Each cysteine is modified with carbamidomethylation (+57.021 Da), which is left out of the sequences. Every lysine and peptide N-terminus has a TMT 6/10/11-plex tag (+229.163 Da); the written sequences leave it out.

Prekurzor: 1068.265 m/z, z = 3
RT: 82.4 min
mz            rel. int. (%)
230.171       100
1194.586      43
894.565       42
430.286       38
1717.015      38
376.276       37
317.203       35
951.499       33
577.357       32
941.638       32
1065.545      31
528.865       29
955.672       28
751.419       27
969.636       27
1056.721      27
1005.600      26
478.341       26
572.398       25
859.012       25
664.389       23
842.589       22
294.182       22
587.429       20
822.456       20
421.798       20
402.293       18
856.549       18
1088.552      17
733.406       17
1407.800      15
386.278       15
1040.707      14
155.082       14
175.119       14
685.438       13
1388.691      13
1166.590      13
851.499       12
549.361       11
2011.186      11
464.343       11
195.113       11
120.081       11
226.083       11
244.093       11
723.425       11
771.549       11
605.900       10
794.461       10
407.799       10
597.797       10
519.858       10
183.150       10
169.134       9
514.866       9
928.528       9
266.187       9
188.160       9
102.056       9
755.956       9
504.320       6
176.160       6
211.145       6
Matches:
  KLAALTPGFTGADISNVCNEAALIAAR [90%]
Modified residues: only the fixed ones
Backbone bonds with an ion: 12 of 26
Source protein: Mitochondrial inner membrane m-AAA protease component AFG3L1 (Afg3l1, Q920A7)
Fragment matches: 230.171 [tag ion], 528.865 [b6²⁺], 955.672 [b5], 1056.721 [b6], 478.341 [b5²⁺], 842.589 [b4], 587.429 [b1], 421.798 [b4²⁺], 1088.552 [y10], 386.278 [b3²⁺], 175.119 [y1], 685.438 [y7], 1388.691 [y13], 851.499 [b13²⁺], 120.081 [F immonium], 244.093 [int. GAD], 771.549 [b3], 605.900 [b8²⁺], 519.858 [b6-H2O²⁺], 928.528 [y9], 102.056 [E immonium]

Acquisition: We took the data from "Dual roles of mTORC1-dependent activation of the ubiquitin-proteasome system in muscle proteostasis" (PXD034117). The origin of the sample is Mus musculus. Sample conditions: material: skeletal muscle. The proteins had been digested by trypsin. The peptides were measured on Q Exactive HF.